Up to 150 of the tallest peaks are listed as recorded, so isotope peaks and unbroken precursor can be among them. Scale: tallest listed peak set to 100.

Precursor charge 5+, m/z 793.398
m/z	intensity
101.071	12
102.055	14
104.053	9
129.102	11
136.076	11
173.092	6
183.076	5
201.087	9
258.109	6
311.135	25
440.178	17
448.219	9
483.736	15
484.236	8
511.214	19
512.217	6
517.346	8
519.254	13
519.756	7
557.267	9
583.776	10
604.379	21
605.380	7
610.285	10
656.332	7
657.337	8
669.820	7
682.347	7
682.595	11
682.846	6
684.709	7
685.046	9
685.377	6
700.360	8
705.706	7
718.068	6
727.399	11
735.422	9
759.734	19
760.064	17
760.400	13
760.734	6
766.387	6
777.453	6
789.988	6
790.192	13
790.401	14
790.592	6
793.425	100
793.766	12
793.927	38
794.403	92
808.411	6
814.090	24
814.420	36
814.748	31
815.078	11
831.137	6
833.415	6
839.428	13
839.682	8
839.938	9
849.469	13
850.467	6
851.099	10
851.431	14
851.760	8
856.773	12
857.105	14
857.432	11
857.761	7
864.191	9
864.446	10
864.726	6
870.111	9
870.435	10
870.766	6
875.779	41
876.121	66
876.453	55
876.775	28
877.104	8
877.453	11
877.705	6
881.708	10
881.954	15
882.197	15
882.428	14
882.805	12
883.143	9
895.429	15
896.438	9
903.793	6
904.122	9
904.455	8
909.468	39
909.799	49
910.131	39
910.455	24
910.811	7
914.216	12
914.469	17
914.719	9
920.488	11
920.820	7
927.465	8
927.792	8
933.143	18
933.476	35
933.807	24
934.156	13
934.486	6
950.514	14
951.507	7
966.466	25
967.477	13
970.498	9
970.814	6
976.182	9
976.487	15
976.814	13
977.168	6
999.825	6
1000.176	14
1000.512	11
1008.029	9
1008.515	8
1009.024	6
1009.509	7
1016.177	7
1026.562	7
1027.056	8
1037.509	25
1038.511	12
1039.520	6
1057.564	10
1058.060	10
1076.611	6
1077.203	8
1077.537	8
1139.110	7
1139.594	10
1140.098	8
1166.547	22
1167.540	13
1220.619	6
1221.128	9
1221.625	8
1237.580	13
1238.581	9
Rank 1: [-17.0265]-QAQEAVREAAEATGQYYVNHRWLGGMLTNMSTIRK - 0.99
Calculated mass: 3961.9316 Da | Explained intensity: 53% | Bonds covered: 22 of 34 | From protein: Small ribosomal subunit protein uS2 (rpsB, B2UPX6) | Protein positions: 75-109 | Organism: Akkermansia muciniphila | Observed mass: 3961.954 Da | Order not shown by the fragments: Q1-A2, N19-L27, T32-K35
Peak identities: 517.346 [y4], 604.379 [y5 +S], 735.422 [y6 +M], 849.469 [y7 +N], 950.514 [y8 +T], 1008.029 [y17 2+], 1057.564 [y18 2+ +V], 759.734 [y19 3+ +Y], 1220.619 [y20 2+ +Y], 814.090 [y20 3+], 856.773 [y21 3+ +Q], 875.779 [y22 3+ +G], 909.468 [y23 3+ +T], 933.143 [y24 3+ +A], 999.825 [y26 3+ +AE], 183.076 [b2 +[-17.0265]-QA], 311.135 [b3 +Q], 440.178 [b4 +E], 511.214 [b5 +A], 610.285 [b6 +V], 766.387 [b7 +R], 895.429 [b8 +E], 448.219 [b8 2+], 966.466 [b9 +A], 483.736 [b9 2+], 1037.509 [b10 +A], 519.254 [b10 2+], 1166.547 [b11 +E], 583.776 [b11 2+], 1237.580 [b12 +A], 669.820 [b13 2+ +T], 129.102 [y1-H2O], 933.476 [y8-NH3], 1009.509 [a10], 789.988 [prec-NH3 5+], 173.092 [internal AT], 201.087 [internal EA], 258.109 [internal QE], 512.217 [internal GQYY], 101.071 [imm Q], 102.055 [imm E], 104.053 [imm M], 136.076 [imm Y], 484.236 [b9 2+ isotope], 519.756 [b10 2+ isotope], 605.380 [y5 isotope], 760.064 [y19 3+ isotope], 760.400 [y19 3+ 2nd isotope], 760.734 [y19 3+ 3rd isotope], 790.192 [prec-NH3 5+ isotope], 814.420 [y20 3+ isotope], 814.748 [y20 3+ 2nd isotope], 815.078 [y20 3+ 3rd isotope], 850.467 [y7 isotope], 857.105 [y21 3+ isotope], 876.121 [y22 3+ isotope], 876.453 [y22 3+ 2nd isotope], 896.438 [b8 isotope], 909.799 [y23 3+ isotope], 910.131 [y23 3+ 2nd isotope], 934.486 [y8-NH3 isotope], 967.477 [b9 isotope], 1038.511 [b10 isotope], 1039.520 [b10 2nd isotope], 1058.060 [y18 2+ isotope], 1167.540 [b11 isotope], 1221.128 [y20 2+ isotope], 1221.625 [y20 2+ 2nd isotope], 1238.581 [b12 isotope]

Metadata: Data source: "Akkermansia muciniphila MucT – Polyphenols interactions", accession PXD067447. Organism: Akkermansia muciniphila ATCC BAA-835. Conditions of this sample: strain: MucT (ATCC BAA-835); material: cells; medium: basal medium; treatment: vehicle control; time: 12 h. Proteins were proteolysed with trypsin. The fragmentation method was HCD, and the measurements were made on Orbitrap Exploris 480.